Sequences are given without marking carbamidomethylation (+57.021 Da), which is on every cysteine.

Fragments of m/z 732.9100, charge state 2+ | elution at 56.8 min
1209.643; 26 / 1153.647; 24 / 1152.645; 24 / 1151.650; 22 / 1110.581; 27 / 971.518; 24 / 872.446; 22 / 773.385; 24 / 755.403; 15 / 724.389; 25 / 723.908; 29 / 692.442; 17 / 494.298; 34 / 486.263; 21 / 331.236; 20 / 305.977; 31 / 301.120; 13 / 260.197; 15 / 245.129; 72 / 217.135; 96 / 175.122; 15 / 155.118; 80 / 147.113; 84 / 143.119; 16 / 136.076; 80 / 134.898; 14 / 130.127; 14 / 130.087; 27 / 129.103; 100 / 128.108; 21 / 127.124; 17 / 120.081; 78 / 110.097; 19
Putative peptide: (+26)-KTVTAMDVVYALK (0.65)
Identified fragments:
129.103: y1-H2O
147.113: y1
155.118: b1
136.076: immonium Y
494.298: y4
723.908: p-H2O++
1110.581: y10
130.087: y1-NH3
1209.643: y11
724.389: p-NH3++
971.518: b9
773.385: b7
872.446: b8
486.263: b9++
331.236: y3
127.124: a1
692.442: y6
260.197: y2

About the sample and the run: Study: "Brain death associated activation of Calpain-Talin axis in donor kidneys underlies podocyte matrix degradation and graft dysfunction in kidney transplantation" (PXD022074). The biological source of the sample is Homo sapiens. Sample details: run type: fraction series; material: kidney cortex biopsy, pooled; fraction: gel slice 23. Protease: trypsin. Instrument = Q Exactive HF.